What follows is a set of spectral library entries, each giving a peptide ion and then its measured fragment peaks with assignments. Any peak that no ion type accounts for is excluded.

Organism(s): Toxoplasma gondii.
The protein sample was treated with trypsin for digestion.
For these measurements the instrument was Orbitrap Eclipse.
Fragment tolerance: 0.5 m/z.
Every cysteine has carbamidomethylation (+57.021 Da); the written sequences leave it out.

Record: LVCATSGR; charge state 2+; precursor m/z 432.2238
72.0 23 imm(V)
175.1 17 y1
185.2 75 a2
211.1 8 y4 2+
213.1 13 b2
232.1 10 y2
319.3 12 y3
326.2 9 y6 2+
420.3 25 y4
421.2 8 y4 isotope
423.5 12 precursor-H2O 2+
491.3 28 y5
492.2 11 y5 isotope
651.3 100 y6
652.3 43 y6 isotope
750.5 13 y7
Confidence in the match: 0.99

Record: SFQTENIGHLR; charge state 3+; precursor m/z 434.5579
110.0 10 imm(H)
120.1 39 imm(F)
175.1 17 y1
207.1 100 a2
213.1 12 y3 2+
235.1 9 b2
288.3 13 y2 or b5-H2O 2+
425.4 16 y3
482.3 56 y4
483.3 17 y4 isotope
595.4 17 y5
709.4 23 y6
710.5 9 y6 isotope
838.6 8 y7
Confidence in the match: 0.99